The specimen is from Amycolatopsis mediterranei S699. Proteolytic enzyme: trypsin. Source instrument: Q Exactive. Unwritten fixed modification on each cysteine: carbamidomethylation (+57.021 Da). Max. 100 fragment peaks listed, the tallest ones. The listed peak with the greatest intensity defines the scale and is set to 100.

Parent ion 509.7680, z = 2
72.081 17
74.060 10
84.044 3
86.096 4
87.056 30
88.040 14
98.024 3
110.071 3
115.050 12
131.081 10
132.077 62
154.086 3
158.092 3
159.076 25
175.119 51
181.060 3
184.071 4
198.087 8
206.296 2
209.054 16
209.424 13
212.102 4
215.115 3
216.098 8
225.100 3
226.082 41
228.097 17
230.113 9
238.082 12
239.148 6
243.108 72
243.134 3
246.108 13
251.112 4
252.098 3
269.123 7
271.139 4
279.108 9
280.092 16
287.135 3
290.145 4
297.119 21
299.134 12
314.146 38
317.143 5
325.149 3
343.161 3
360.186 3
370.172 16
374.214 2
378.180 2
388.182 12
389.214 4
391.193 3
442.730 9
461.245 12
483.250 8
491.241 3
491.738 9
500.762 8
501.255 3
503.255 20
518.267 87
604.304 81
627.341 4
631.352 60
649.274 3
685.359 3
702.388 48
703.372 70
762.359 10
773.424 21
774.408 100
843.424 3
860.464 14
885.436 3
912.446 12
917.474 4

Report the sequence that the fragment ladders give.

The precursor is at m/z 509.7680, its charge is 2+, and its neutral mass is 1017.521 Da.

y-ion ladder, read starting at the C-terminus, from H2O plus a proton (19.018):
y1 175.119: +156.101 = R
y3 374.214: +199.095 = a gap that may be A + Q (this step gives no order)
y4 461.245: +87.031 = S
y5 518.267: +57.022 = G
y6 631.352: +113.085 = L/I
y7 702.388: +71.036 = A
y8 773.424: +71.036 = A
y9 860.464: +87.040 = S
y10 917.474: +57.010 = G
MH+ - last y ion: 101.05 = T

Beginning at a proton (1.007), read the b ions from the N-terminus:
b2 159.076: +158.069 = a gap that may be A + S, or G + T (this step gives no order)
b3 246.108: +87.032 = S
b4 317.143: +71.035 = A
b5 388.182: +71.039 = A

From these steps alone: TGSAALGS{199.095}R. I and L are not distinguished.

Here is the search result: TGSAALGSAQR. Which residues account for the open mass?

199.095 = AQ (calculated 199.096)
Calculated mass 1017.520 Da; observed 1017.521 Da.

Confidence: 0.99
Peaks accounted for:
518.267 y5
631.352 y6
175.119 y1
702.388 y7
159.076 b2
773.424 y8
228.097 b3-H2O
370.172 b5-H2O
860.464 y9
246.108 b3
299.134 b4-H2O
461.245 y4
388.182 b5
131.081 a2
74.060 a1
230.113 int. SAA
198.087 int. GSA-H2O
500.762 parent-H2O 2+
216.098 int. GSA
269.123 int. SAQ-H2O
317.143 b4
212.102 int. SAA-H2O
86.096 immonium L/I
917.474 y10
287.135 int. SAQ
843.424 y9-NH3
360.186 a5
501.255 parent-NH3 2+
84.044 immonium Q-NH3
685.359 y7-NH3
158.092 y1-NH3
374.214 y3
Likely also present: NQAVTNVDR (2+, m/z 508.76): b2 243.108, y2 290.145, b3 314.146, y3 389.214, y4 503.255, y5 604.304, y6 703.372, y7 774.408